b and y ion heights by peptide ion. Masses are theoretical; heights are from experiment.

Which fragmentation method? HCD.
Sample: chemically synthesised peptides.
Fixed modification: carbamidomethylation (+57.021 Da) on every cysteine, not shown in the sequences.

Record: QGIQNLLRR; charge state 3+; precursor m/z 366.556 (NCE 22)
    175.119 <8> = y1
    186.087 <1> = b2
    222.656 <4> = y3 2+
    279.198 <12> = y4 2+
    299.171 <8> = b3
    336.219 <79> = y5 2+
    400.248 <100> = y6 2+
    456.791 <23> = y7 2+
    462.275 <2> = b8 2+
    485.301 <35> = y8 2+

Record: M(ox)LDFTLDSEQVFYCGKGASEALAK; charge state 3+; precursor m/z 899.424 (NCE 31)
    147.113 <33> = y1
    218.150 <32> = y2
    261.127 <100> = b2
    376.154 <73> = b3
    523.222 <14> = b4
    746.404 <25> = y8
    922.946 <31> = y17 2+
    931.521 <21> = y10
    980.459 <50> = y18 2+
    1037.001 <40> = y19 2+
    1087.525 <41> = y20 2+
    1091.551 <33> = y11
    1161.060 <31> = y21 2+
    1218.573 <19> = y22 2+
    1254.615 <44> = y12
    1401.683 <40> = y13

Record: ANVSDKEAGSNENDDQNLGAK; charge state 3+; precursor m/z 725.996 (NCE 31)
    147.113 <11> = y1
    186.087 <100> = b2
    218.150 <7> = y2
    275.171 <38> = y3
    285.156 <21> = b3
    372.188 <4> = b4
    388.255 <15> = y4
    502.298 <14> = y5
    601.768 <8> = b12 2+
    630.357 <17> = y6
    744.352 <7> = b7
    745.384 <25> = y7
    815.389 <11> = b8
    845.387 <7> = y16 2+
    860.411 <33> = y8
    872.411 <10> = b9
    902.901 <8> = y17 2+
    946.417 <32> = y18 2+
    959.443 <11> = b10
    974.454 <44> = y9
    995.951 <23> = y19 2+
    1073.486 <5> = b11
    1103.496 <14> = y10
    1202.528 <4> = b12
    1361.593 <5> = y13
    1432.630 <7> = y14